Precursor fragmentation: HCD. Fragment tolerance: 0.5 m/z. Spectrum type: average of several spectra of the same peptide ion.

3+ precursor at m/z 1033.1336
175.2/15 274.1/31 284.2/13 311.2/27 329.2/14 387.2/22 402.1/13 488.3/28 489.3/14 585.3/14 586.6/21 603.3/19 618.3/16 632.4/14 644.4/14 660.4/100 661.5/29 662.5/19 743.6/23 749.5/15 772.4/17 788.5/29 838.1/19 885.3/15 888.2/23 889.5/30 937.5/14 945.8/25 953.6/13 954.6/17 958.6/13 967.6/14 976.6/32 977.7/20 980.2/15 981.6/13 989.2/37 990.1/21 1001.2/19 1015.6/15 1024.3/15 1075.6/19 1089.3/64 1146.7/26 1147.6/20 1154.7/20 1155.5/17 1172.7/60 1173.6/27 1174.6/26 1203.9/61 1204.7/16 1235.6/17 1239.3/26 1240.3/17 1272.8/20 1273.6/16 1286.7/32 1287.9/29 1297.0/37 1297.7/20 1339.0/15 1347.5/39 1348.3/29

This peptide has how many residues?
Peptide length = 30 residues.

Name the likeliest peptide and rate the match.
ESGMTDANDLSSDTTSAQNPVSTKPTESAR [confident, 99%]

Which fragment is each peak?
175.2 y(1) | 274.1 b(3) | 387.2 b(4)-H2O | 603.3 b(6)-H2O | 660.4 y(6) | 661.5 y(6) isotope | 743.6 y(14)++ | 788.5 y(7) | 888.2 y(17)++ | 889.5 y(8) | 945.8 y(18)++ | 954.6 b(19)-H2O++ | 976.6 y(9) | 977.7 y(9) isotope | 980.2 y(19)-H2O++ | 989.2 y(19)++ | 1075.6 y(10) | 1089.3 y(21)++ | 1146.7 y(22)++ or b(23)-H2O++ | 1154.7 y(11)-H2O | 1172.7 y(11) | 1173.6 y(11) isotope | 1203.9 y(23)++ | 1239.3 y(24)++ | 1286.7 y(12) | 1297.0 y(25)++ | 1347.5 y(26)++

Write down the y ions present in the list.
y1, y6, y7, y8, y9, y10, y11, y12, y14, y17, y18, y19, y21, y23, y24, y25 and y26.

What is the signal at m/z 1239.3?
The ion at m/z 1239.3 is y(24)++, corresponding to the last 24 residues (ANDLSSDTTSAQNPVSTKPTESAR), charge 2+.